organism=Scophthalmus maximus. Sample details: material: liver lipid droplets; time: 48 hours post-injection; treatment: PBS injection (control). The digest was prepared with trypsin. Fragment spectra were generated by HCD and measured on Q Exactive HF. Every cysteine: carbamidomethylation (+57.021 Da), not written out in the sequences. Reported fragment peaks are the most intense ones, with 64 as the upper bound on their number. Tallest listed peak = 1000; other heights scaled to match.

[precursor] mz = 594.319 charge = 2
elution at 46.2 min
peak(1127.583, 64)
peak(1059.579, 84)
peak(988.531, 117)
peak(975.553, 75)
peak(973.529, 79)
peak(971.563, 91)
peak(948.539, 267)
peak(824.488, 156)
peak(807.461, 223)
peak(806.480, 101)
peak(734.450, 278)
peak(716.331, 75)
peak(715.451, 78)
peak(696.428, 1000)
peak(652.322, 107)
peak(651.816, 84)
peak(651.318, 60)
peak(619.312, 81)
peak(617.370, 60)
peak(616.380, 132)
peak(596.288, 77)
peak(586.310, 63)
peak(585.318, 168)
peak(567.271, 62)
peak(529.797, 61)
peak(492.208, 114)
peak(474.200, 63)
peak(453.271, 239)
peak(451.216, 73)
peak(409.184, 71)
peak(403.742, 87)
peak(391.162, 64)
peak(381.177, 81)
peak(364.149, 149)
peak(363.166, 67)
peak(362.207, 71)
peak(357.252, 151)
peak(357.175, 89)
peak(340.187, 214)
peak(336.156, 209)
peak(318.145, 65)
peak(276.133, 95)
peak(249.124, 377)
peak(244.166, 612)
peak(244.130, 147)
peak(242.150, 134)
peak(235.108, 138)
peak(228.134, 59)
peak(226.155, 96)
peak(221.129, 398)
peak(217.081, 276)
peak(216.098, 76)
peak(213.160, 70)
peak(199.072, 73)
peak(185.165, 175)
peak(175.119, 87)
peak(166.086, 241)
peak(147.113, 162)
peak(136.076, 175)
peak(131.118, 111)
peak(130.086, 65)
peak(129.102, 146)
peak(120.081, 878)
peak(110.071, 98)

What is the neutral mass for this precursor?
1186.623 Da, obtained as 2 × (m/z − 1.00728).

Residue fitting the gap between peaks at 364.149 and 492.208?
A difference of 128.059 is observed; it matches glutamine (Q), residue mass 128.059.

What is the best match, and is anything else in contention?
TN(deam)FQPLEIPK, very strong

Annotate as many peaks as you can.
[(120.081, "imm F"), (129.102, "y1-H2O"), (130.086, "y1-NH3"), (147.113, "y1"), (199.072, "b2-H2O"), (217.081, "b2"), (226.155, "y2-H2O"), (244.166, "y2"), (276.133, "internal-FQ"), (336.156, "a3"), (340.187, "internal-PLE"), (357.252, "y3"), (364.149, "b3"), (391.162, "internal-N(deam)FQ"), (403.742, "y7-H2O²⁺"), (453.271, "internal-PLEI"), (474.200, "b4-H2O"), (492.208, "b4"), (585.318, "parent-H2O²⁺"), (696.428, "y6"), (806.480, "y7-H2O"), (807.461, "y7-NH3"), (824.488, "y7"), (971.563, "y8")]

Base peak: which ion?
The identity of the m/z 696.428 peak is y6: the last 6 residues (PLEIPK), charge 1+.